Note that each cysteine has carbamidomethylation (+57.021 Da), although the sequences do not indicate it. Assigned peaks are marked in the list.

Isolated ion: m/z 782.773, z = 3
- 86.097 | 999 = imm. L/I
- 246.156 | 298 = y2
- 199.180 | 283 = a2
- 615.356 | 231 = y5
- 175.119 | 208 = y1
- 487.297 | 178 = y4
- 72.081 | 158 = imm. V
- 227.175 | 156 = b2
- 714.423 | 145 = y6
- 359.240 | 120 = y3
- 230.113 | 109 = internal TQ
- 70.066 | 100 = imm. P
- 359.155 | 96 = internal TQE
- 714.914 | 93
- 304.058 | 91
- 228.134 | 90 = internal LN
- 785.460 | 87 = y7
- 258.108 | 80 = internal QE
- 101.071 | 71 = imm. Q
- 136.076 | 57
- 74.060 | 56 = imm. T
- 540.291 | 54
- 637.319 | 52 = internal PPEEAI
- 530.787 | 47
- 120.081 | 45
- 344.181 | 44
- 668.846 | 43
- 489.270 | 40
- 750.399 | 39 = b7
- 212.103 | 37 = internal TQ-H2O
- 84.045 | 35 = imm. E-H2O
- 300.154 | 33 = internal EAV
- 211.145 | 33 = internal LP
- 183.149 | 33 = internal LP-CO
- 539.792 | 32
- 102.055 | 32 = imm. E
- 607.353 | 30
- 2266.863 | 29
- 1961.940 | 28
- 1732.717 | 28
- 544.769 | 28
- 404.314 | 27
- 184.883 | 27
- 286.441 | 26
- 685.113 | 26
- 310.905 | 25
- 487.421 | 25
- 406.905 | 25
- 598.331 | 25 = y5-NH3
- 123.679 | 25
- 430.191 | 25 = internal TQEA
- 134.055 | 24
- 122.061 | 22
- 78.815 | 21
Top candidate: LLPPEEAILNITQEAVQQLAR (high)
Formula: C104H176N28O33; Theoretical neutral mass: 2345.2955 Da; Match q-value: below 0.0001; Protein match: Core domain-containing protein (CNAG_00491, J9VE84); Protein positions: 105-125; Taxon: Cryptococcus neoformans; Observed mass: 2345.297 Da; Order not shown by the fragments: P3-A7, I8-E14

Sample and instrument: Taxonomy: Cryptococcus neoformans VNI. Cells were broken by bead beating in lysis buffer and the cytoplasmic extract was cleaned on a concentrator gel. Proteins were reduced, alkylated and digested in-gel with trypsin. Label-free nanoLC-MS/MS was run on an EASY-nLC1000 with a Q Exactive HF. The sample: strain: clinical isolate 2807 (VNI); material: cytoplasmic protein extract of yeast cells; medium: minimal medium. The proteins underwent trypsin digestion. The data come from Q Exactive HF.